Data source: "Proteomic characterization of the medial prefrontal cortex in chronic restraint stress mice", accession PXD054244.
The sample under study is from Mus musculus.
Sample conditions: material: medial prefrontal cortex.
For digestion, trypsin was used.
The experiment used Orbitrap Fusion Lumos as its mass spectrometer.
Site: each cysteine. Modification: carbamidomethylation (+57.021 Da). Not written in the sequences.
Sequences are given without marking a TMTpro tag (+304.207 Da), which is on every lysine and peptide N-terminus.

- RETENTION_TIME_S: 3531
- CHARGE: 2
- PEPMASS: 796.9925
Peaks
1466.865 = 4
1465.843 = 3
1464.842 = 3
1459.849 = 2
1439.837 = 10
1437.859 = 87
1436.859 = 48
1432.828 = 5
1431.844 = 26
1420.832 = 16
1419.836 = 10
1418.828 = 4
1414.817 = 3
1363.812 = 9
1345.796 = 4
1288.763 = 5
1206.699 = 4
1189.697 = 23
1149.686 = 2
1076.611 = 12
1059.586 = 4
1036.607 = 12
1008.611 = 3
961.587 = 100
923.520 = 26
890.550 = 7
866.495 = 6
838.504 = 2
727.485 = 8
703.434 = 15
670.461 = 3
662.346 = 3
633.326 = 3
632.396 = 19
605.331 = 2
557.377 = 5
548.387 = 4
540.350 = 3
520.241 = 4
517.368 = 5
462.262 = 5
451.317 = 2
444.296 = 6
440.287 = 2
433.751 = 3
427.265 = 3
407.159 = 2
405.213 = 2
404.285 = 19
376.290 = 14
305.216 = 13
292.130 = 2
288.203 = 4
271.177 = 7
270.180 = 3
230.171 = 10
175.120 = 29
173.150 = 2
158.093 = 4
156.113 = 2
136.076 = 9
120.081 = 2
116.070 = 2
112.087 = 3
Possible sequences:
1. VLDAYGLLGVLR 99%
Modifications: only the fixed ones | Formula: C68[13C]7H126N16[15N]2O19 | Theoretical neutral mass: 1591.9622 Da | Precursor mass error: +5.2 ppm | Bonds covered: 11 of 11 | Species: Mus musculus
Fragment annotation:
y9+	961.587
y1+	175.120
b6+	923.520
y11+	1189.697
b1+	404.285
b3+	632.396
b4+	703.434
a1+	376.290
tag ion	305.216
y10+	1076.611
b7+	1036.607
imm Y	136.076
y7+	727.485
y2-NH3+	271.177
y8+	890.550
b5+	866.495
y4+	444.296
b2+	517.368
y5+	557.377
y10-NH3+	1059.586
b9+	1206.699
y2+	288.203
y1-NH3+	158.093
int(LGV)	270.180
y4-NH3+	427.265
a7+	1008.611
y5-NH3+	540.350
y6+	670.461
imm R-NH3	112.087
int(AYG)	292.130
int(AYGL)	405.213
int(DAYG)	407.159
a5+	838.504
b8+	1149.686